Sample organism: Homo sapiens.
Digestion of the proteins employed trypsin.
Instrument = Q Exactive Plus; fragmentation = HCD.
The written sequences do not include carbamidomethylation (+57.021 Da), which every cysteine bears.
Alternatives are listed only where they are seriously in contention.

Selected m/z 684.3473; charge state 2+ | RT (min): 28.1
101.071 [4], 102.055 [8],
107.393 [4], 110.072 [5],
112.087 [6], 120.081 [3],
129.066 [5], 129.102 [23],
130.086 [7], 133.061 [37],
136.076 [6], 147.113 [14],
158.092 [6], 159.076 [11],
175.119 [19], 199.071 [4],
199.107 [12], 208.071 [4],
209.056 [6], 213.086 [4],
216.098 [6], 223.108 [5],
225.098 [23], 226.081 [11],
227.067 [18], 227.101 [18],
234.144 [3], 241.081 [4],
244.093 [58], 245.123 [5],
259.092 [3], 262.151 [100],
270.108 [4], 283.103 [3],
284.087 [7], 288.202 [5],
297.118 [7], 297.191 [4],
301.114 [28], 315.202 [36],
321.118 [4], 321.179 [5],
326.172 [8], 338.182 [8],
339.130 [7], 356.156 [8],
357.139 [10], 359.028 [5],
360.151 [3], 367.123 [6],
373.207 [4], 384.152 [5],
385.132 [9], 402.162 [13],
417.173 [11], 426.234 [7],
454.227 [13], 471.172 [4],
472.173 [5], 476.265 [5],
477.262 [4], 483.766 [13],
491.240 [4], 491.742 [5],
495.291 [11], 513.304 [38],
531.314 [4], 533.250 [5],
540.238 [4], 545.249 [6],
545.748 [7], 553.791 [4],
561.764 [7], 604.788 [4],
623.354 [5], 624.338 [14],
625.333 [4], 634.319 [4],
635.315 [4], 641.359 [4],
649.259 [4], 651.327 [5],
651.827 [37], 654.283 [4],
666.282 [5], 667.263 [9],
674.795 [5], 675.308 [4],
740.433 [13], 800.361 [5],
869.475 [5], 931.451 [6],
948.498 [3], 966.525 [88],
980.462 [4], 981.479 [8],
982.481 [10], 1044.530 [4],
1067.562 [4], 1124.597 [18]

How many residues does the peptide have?
The peptide is 13 residues long.

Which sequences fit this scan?
DQGTPEVQPTPAK (0.99)

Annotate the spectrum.
966.53 -> y9; 244.09 -> b2; 513.30 -> y5; 315.20 -> y3; 301.11 -> b3; 129.10 -> y1-H2O; 1124.60 -> y11; 227.07 -> b2-NH3; 227.10 -> int. PE; 624.34 -> y6-NH3; 147.11 -> y1; 740.43 -> y7; 483.77 -> y9(2+); 402.16 -> b4; 454.23 -> int. PEVQ; 199.11 -> int. TP; 495.29 -> y5-H2O; 226.08 -> b2-H2O; 159.08 -> int. GT; 385.13 -> b4-NH3; 326.17 -> int. PEV; 102.06 -> imm E; 284.09 -> b3-NH3; 426.23 -> y8-H2O(2+); 130.09 -> y1-NH3; 216.10 -> a2; 384.15 -> b4-H2O; 869.48 -> y8; 623.35 -> y6-H2O; 641.36 -> y6; 101.07 -> imm Q; 553.79 -> y11-H2O(2+); 297.19 -> y3-H2O; 283.10 -> b3-H2O

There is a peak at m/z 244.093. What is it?
The peak at m/z 244.093 belongs to b2, i.e. the first 2 residues (DQ), charge 1+.

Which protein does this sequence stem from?
ATP-dependent DNA helicase Q5 (RECQL5, O94762), residues 836 to 848.

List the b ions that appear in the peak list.
b2, b3 and b4.